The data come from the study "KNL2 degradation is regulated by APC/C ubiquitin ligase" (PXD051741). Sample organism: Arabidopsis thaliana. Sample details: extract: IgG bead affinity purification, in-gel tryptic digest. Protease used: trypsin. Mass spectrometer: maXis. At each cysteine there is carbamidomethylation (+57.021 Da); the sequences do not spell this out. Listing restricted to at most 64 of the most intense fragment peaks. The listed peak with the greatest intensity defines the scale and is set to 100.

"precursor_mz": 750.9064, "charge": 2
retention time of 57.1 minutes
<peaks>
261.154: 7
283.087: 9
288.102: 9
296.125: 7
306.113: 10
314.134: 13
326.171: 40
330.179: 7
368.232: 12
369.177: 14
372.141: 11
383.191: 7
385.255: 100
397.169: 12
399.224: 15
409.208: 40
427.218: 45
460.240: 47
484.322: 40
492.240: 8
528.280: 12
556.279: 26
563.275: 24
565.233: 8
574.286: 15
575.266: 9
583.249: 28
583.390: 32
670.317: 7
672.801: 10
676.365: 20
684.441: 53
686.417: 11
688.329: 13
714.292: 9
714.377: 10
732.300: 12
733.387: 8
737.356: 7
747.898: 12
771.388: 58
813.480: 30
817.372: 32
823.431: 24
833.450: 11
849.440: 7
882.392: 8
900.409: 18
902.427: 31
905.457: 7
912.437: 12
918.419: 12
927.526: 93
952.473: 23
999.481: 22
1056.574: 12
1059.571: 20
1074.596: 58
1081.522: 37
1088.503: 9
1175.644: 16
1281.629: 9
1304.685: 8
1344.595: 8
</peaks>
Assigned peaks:
385.255  y3 +PLR
484.322  y4 +V
583.390  y5 +V
684.441  y6 +T
813.480  y7 +E
927.526  y8 +N
1074.596  y9 +F
1175.644  y10 +T
1304.685  y11 +E
326.171  b3 +(+26.02)-LGE
427.218  b4 +T
574.286  b5 +F
688.329  b6 +N
817.372  b7 +E
918.419  b8 +T
368.232  y3-17
1056.574  y9-18
409.208  b4-18
556.279  b5-18
670.317  b6-18
900.409  b8-18
999.481  b9-18
399.224  a4
Suggested sequence: (+26.02)-LGETFNETVVPLR
Assignment confidence: very likely, 90%
Explained intensity: 55% | Residues the ladder does not order: L1-G2, P11-R13